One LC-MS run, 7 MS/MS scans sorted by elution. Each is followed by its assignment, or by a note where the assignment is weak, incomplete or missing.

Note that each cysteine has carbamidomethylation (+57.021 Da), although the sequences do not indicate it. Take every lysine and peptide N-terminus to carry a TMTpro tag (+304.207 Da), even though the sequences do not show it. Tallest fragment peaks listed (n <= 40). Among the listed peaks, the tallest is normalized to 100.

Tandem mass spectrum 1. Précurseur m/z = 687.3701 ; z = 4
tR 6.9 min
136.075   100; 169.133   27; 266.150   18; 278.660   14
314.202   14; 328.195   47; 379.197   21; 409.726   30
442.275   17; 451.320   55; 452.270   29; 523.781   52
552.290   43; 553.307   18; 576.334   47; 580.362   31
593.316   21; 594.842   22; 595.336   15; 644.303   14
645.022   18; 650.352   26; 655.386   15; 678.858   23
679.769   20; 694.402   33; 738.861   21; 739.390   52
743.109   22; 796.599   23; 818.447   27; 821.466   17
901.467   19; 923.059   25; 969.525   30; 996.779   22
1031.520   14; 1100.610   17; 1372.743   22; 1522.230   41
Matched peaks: 451.320 (y1+ +K); 580.362 (y2+ +E); 694.402 (y3+ +N); 969.525 (y6+ +SST); 442.275 (b1+ +H); 278.660 (b2++ +N); 655.386 (b3+ +V); 328.195 (b3++); 818.447 (b4+ +Y); 409.726 (b4++); 523.781 (b6++ +IN[Deamidated]); 552.290 (b7++ +G); 650.352 (b9-H2O++); 136.075 (imm(Y))
ID: HNVYIN[Deamidated]GITYTPVSSTNEK (good, 85%)
Formula: C110[13C]14H194N26[15N]4O39
Bonds covered: 10 of 18

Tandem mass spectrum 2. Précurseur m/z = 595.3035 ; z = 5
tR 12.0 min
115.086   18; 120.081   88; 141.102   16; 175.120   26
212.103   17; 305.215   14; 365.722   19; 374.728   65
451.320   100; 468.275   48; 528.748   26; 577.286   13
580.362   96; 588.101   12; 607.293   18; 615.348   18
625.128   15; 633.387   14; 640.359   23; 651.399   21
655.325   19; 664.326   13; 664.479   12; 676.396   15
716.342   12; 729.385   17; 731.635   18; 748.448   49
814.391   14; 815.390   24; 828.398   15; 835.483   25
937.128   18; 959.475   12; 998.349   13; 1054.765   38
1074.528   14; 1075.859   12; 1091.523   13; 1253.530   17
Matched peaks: 451.320 (y1+ +K); 580.362 (y2+ +E); 651.399 (y3+ +A); 748.448 (y4+ +P); 374.728 (y4++); 835.483 (y5+ +S); 468.275 (b1+ +Y); 615.348 (b2+ +F); 729.385 (b4+ +GG); 959.475 (b6+ +TE); 633.387 (y3-H2O+); 365.722 (y4-H2O++); 607.293 (b8-NH3++); 120.081 (imm(F)); 305.215 (cleaved tag)
ID: YFGGTEDRLSCFAQ[Deamidated]TVSPAEK (good, 85%)
Formula: C119[13C]14H204N28[15N]4O42S
Bonds covered: 9 of 20

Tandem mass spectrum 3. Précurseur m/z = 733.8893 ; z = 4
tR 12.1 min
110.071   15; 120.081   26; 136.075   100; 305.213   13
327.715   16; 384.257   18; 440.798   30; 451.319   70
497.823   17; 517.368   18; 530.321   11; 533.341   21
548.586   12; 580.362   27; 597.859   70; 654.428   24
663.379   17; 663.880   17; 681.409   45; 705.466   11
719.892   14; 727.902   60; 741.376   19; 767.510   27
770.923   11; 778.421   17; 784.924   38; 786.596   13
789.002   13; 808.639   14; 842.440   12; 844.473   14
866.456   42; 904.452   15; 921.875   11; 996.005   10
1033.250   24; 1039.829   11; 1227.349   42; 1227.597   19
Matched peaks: 451.319 (y1+ +K); 580.362 (y2+ +E); 681.409 (y3+ +T); 844.473 (y4+ +Y); 517.368 (b2+ +VI); 654.428 (b3+ +H); 327.715 (b3++); 767.510 (b4+ +I); 384.257 (b4++); 440.798 (b5++ +I); 497.823 (b6++ +N); 533.341 (b7++ +A); 597.859 (b8++ +E); 663.379 (b9++ +M); 727.902 (b10++ +E); 784.924 (b11++ +N); 866.456 (b12++ +Y); 110.071 (imm(H)); 136.075 (imm(Y)); 305.213 (cleaved tag); 663.880 (b9++ M+1)
ID: VIHIINAEMENYEAGVYTEK as its M+1 isotope (firm, 99%)
Formula: C119[13C]14H209N27[15N]4O40S
Bonds covered: 15 of 19

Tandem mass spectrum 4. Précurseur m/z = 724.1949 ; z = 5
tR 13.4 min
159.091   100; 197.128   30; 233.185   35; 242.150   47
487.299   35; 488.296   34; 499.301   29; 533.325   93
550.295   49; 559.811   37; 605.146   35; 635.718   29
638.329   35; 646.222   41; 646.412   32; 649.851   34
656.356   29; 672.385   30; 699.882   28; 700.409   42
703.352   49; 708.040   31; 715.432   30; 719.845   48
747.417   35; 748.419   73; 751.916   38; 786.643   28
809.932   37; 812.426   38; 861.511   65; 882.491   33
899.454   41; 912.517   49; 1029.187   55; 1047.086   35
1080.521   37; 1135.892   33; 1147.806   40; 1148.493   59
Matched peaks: 499.301 (y4+); 812.426 (y7+ +PTD); 899.454 (y8+ +S); 533.325 (b2+ +VE); 646.412 (b3+ +L); 715.432 (b4-H2O+); 159.091 (imm(W))
ID: VELSEQQLQLWPSDVDKLSPTDNLPR as its M+1 isotope (tentative, 60%)

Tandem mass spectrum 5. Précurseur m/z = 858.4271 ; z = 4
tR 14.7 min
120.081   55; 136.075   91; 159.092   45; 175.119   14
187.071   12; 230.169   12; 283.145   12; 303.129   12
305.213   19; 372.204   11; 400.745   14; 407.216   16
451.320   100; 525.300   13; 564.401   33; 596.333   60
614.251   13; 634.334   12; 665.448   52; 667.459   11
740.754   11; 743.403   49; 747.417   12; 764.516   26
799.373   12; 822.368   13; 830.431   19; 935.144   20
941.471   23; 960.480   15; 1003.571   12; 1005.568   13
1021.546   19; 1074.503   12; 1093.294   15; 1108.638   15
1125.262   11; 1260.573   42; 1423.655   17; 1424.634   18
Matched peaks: 451.320 (y1+ +K); 564.401 (y2+ +I); 665.448 (y3+ +T); 764.516 (y4+ +V); 525.300 (b2+ +GY); 596.333 (b3+ +A); 743.403 (b4+ +F); 830.431 (b5+ +S); 1074.503 (b7+ +ED); 1260.573 (b9+ +GE); 941.471 (b6-H2O+); 187.071 (internal GE); 303.129 (internal SASG); 120.081 (imm(F)); 136.075 (imm(Y)); 159.092 (imm(W)); 305.213 (cleaved tag)
ID: GYAFSEDGEYFAYGLSASGSDWVTIK as its M+2 isotope (good, 90%)
Formula: C146[13C]14H228N30[15N]4O49
Bonds covered: 10 of 25

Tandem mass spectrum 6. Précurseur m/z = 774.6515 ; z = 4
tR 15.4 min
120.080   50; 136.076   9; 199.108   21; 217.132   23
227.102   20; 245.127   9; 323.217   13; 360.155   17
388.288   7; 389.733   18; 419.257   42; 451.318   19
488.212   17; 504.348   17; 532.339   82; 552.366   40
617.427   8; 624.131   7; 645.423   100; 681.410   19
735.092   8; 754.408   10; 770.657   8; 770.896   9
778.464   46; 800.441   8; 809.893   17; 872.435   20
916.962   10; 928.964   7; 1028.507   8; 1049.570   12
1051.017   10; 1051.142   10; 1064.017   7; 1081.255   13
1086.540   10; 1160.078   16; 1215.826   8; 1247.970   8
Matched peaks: 451.318 (y1+ +K); 552.366 (y2+ +T); 681.410 (y3+ +E); 778.464 (y4+ +P); 389.733 (y4++); 809.893 (y11++); 916.962 (y13++ +TI); 419.257 (b1+ +N); 532.339 (b2+ +L); 645.423 (b3+ +I); 504.348 (a2+); 617.427 (a3+); 199.108 (internal PE-CO); 217.132 (internal PF-CO); 227.102 (internal PE); 245.127 (internal PF); 360.155 (internal PFD); 488.212 (internal PFDQ); 120.080 (imm(F))
ID: NLIPFDQMTIEDLNEAFPETK with a sodium ion in place of a proton (+21.982 Da); the site is not settled (tentative, 40%)

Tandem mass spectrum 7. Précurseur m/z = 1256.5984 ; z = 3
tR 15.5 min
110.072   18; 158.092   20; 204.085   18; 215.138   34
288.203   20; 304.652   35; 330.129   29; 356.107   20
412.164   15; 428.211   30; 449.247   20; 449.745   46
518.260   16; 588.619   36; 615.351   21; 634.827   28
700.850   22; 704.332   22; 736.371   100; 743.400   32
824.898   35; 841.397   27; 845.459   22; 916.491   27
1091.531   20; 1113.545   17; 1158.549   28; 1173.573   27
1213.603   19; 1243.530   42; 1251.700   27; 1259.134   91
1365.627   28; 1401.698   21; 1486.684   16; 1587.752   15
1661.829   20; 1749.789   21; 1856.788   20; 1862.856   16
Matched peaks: 288.203 (y2+ +LR); 518.260 (y4+ +DD); 704.332 (y5+ +W); 841.397 (y6+ +H); 1862.856 (y15+); 615.351 (b2+ +FY); 743.400 (b3+ +Q); 1173.573 (b7+); 158.092 (y1-NH3+); 110.072 (imm(H))
ID: FYQTAEELNASTLMNYCAEIIASHWDDLR as its M+2 isotope (good, 85%)
Formula: C160[13C]7H250N40[15N]2O53S2
Bonds covered: 8 of 28

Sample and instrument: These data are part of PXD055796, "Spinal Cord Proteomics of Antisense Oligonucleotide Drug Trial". Organism(s): Homo sapiens. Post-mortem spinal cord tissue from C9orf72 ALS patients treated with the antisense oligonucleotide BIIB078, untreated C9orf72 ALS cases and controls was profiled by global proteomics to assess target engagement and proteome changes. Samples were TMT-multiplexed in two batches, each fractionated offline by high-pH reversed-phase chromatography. Sample details: run type: fraction series; material: spinal cord tissue; extract: high-pH reversed-phase peptide fraction; fraction: 86. Proteolytic enzyme: trypsin. Peptides were fragmented with HCD and the spectra were recorded on Orbitrap Astral.